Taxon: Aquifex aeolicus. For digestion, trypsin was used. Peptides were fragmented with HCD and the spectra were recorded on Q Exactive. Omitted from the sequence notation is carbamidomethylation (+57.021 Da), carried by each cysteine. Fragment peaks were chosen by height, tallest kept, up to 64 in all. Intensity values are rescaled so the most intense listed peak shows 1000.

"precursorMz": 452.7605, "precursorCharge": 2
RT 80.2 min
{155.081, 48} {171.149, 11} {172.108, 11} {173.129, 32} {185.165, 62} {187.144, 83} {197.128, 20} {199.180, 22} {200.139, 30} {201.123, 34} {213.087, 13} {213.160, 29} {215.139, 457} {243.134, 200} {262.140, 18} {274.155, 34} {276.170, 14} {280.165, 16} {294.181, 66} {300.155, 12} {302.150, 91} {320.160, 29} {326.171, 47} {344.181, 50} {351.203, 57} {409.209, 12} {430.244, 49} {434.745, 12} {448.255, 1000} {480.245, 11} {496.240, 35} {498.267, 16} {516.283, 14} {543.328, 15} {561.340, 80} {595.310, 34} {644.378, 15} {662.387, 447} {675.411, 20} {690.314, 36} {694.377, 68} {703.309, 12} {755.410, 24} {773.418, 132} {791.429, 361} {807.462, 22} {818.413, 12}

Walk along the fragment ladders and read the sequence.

A precursor at m/z 452.7605 with charge 2+ means a neutral mass of 903.506 Da.

Series: y; read from: C-terminus; start: water plus a proton (19.018):
y2 294.181: +275.163 = a gap that fits F + K (order open)
y3 351.203: +57.022 = G
y4 448.255: +97.052 = P
y5 561.340: +113.085 = L/I
y6 662.387: +101.047 = T
y7 791.429: +129.042 = E
Remainder from the last y ion to MH+: 113.08 = L/I

For the b series, read from the N-terminus and start from a proton (1.007):
b2 243.134: +242.127 = a gap that fits E + L/I, or K + N (order open)
b3 344.181: +101.047 = T

Together the steps give LETLPG{275.163}, with each open stretch written as its mass. L stands for leucine or isoleucine, which have the same mass.

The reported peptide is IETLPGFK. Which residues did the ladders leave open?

FK accounts for the 275.163 gap (calc. 275.163).
Calculated mass 903.507 Da; observed 903.506 Da.

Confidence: firm, 99%
Matched peaks: internal PG (155.081) | a2 (215.139) | b2 (243.134) | y2-H2O (276.170) | y2 (294.181) | internal PGF (302.150) | b3-H2O (326.171) | b3 (344.181) | y3 (351.203) | y4-H2O (430.244) | y4 (448.255) | y5 (561.340) | y6-H2O (644.378) | y6 (662.387) | y7-H2O (773.418) | y7 (791.429)